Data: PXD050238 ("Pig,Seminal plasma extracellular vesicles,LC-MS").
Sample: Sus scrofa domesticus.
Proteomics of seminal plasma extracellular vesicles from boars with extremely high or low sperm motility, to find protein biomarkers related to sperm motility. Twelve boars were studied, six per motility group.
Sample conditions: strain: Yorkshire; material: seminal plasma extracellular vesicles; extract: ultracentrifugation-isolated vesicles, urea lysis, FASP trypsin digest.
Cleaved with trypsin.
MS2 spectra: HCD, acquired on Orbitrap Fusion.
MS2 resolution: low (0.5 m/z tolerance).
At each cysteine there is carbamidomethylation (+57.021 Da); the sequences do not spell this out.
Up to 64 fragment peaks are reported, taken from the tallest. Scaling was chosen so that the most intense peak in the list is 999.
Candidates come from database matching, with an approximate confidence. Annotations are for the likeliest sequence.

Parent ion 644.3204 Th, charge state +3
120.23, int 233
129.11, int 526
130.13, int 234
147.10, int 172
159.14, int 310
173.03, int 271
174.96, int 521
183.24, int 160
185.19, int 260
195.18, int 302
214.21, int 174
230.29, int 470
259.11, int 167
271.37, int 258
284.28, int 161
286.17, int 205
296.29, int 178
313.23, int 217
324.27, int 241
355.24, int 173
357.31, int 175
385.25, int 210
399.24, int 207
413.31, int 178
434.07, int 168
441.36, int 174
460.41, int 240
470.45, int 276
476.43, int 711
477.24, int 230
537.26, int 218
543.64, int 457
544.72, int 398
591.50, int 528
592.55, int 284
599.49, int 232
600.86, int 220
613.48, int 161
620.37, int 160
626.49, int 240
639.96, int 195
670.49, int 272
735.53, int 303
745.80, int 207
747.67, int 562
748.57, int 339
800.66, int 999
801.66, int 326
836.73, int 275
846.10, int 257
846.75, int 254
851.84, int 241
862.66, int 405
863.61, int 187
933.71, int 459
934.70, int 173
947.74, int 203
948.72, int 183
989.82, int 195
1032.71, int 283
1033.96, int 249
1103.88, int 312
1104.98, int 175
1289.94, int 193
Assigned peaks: y4 (476.43), y5 +D (591.50), y5²⁺ (296.29), y7 +GV (747.67), y8 +D (862.66), y9 +A (933.71), y10 +V (1032.71), y11 +A (1103.88), y12 +W (1289.94), y16²⁺ (851.84), b2 +TQ (230.29), y3-H2O (357.31), b3-NH3 (284.28), Imm-F (120.23), Imm-W (159.14), y4+i (477.24), y7+i (748.57), y8+i (863.61), y9+i (934.70), y11+i (1104.98)
Sequence: TQAGFHWAVADGVDTTVR
Estimated probability: 99%
Modified residues: none | Calculated mass: 1929.9333 Da | Mass error: +3.1 ppm | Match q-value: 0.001 | Measured neutral mass: 1929.939 Da